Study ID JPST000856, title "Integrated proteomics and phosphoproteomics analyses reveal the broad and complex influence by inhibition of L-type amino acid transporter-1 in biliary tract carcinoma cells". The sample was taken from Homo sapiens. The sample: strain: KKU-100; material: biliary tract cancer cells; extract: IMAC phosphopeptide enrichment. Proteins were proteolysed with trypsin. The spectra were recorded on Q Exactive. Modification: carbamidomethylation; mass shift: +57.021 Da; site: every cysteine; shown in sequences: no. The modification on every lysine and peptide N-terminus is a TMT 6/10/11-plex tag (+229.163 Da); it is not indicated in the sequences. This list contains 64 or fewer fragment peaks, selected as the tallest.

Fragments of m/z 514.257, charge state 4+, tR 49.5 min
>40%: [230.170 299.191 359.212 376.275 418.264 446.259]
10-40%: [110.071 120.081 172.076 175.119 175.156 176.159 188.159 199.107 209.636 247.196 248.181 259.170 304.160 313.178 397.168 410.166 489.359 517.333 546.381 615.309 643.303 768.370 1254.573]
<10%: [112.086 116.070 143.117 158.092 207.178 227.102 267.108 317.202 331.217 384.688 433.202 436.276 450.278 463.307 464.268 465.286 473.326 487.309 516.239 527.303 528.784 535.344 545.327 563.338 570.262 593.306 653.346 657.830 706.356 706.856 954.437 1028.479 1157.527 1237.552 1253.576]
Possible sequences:
#1 S(ph)FVPEEEKHEER	99%
Chemical formula: C81[13C]8H139N20[15N]2O31P; Cleavages seen: 10 of 11; Protein's organism: Homo sapiens; Neutral mass: 2052.999 Da; Stretches of unproven order: F2-V3
Fragment assignments:
446.259	b2-H3PO4
230.170	tag ion
175.119	y1
304.160	y2
397.168	b1
110.071	imm H
615.309	a3
120.081	imm F
643.303	b3
706.856	y9 2+ M+1
593.306	y7 2+
464.268	y5 2+
158.092	y1-NH3
545.327	b3-H3PO4
570.262	y4
706.356	y9 2+
528.784	y6 2+
657.830	y8 2+
433.202	y3
516.239	a2
112.086	imm R-NH3